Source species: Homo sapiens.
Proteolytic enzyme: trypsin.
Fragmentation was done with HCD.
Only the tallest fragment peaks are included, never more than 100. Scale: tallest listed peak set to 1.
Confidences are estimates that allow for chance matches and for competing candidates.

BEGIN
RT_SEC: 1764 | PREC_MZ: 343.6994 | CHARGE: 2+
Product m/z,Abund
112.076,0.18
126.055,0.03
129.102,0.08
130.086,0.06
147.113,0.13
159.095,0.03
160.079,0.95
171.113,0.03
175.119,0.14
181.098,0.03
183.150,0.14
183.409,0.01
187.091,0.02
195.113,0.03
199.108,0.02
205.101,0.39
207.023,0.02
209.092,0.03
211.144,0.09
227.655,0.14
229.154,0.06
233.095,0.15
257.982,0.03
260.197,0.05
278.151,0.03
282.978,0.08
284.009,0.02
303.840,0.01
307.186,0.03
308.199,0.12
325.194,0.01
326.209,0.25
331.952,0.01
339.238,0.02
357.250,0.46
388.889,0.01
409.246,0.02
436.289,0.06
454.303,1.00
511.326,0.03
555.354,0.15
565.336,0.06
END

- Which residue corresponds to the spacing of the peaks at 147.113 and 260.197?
  Gap: 113.084 | Match: leucine or isoleucine (L/I) | Residue mass: 113.084

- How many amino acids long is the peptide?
  The peptide has 6 residues.

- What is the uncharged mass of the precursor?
  First m/z − 1.00728, then × 2: 685.384 Da.

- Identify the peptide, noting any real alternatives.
  MTPPIK (99%)

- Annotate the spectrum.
  y1 (147.113); y2 (260.197); y3 (357.250); y4 (454.303); y4++ (227.655); y5 (555.354); b2 (233.095); y1-H2O (129.102); y1-NH3 (130.086); y3-H2O (339.238); y4-H2O (436.289); a2 (205.101); internal TP-CO (171.113); internal TP-H2O (181.098); internal PI-CO (183.150); internal PP (195.113); internal TP (199.108); internal PI (211.144); internal PPI (308.199); internal TPPI (409.246)

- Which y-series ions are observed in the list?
  y1, y2, y3, y4 and y5.